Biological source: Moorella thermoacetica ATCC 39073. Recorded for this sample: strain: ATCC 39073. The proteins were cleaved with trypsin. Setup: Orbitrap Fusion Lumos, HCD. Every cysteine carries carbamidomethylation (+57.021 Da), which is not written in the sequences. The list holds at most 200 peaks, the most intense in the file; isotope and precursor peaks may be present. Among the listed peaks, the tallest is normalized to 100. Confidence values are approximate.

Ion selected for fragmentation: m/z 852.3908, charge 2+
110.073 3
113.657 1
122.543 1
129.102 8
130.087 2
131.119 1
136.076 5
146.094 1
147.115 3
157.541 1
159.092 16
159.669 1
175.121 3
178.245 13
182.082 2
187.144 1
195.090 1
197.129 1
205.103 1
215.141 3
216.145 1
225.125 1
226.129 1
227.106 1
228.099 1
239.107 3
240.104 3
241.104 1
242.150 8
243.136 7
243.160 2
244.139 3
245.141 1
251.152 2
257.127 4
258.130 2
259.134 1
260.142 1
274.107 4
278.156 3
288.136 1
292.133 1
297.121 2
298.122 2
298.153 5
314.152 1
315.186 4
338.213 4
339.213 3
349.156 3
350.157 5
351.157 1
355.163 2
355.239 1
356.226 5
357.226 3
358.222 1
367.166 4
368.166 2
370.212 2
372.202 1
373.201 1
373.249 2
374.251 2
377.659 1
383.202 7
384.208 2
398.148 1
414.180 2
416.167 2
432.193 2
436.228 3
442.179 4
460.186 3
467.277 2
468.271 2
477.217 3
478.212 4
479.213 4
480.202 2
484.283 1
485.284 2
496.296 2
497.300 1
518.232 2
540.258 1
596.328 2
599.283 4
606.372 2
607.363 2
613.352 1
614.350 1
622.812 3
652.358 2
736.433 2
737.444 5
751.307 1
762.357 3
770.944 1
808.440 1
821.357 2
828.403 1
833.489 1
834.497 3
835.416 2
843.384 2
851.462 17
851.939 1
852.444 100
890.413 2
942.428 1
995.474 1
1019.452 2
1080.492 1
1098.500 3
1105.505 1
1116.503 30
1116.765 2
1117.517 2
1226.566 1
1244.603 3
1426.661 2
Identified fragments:
| m/z | ion |
|---|---|
| 147.115 | y1 +K |
| 278.156 | y2 +M |
| 436.228 | y4 +GT |
| 599.283 | y5 +Y |
| 762.357 | y6 +Y |
| 890.413 | y7 +Q |
| 1019.452 | y8 +E |
| 1116.503 | y9 +P |
| 1244.603 | y10 +K |
| 622.812 | y10++ |
| 274.107 | b3 +N(+0.98)GT |
| 460.186 | b4 +W |
| 942.428 | b8 |
| 1105.505 | b9 +Y |
| 1426.661 | b12 +YGT |
| 129.102 | y1-H2O |
| 130.087 | y1-NH3 |
| 1098.500 | y9-H2O |
| 1226.566 | y10-H2O |
| 442.179 | b4-H2O |
| 432.193 | a4 |
| 843.384 | prec-H2O++ |
| 355.163 | int PEQ |
| 518.232 | int PEQY |
| 136.076 | immonium Y |
| 159.092 | immonium W |
Proposed peptide: N(+0.98)GTWKPEQYYGTMK, 98%
Modified residues: deamidation on N1; Molecular formula: C77H110N18O24S; Calculated monoisotopic mass: 1702.7661 Da; Precursor error: +0.6 ppm; Explained intensity: 26%; Cleavages seen: 10 of 13; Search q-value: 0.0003